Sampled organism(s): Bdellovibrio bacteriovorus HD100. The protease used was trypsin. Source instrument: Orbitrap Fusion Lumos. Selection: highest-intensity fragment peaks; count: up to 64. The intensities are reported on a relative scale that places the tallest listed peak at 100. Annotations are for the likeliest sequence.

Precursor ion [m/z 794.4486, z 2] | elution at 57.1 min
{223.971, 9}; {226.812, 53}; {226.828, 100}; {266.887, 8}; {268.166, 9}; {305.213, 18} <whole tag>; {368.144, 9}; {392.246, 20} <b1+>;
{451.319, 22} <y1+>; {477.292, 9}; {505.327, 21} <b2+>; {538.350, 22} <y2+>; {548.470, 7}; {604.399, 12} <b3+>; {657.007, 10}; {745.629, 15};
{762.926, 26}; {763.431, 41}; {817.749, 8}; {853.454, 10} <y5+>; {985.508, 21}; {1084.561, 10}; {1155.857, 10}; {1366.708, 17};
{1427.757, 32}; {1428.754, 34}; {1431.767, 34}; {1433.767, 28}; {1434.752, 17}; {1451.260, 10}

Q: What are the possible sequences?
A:
#1 (tmtpro)-SIVMAEDSK(tmtpro) [99%]

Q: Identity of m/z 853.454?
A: The peak at m/z 853.454 comes from y5+, that is, the last 5 residues (AEDSK), charge 1+.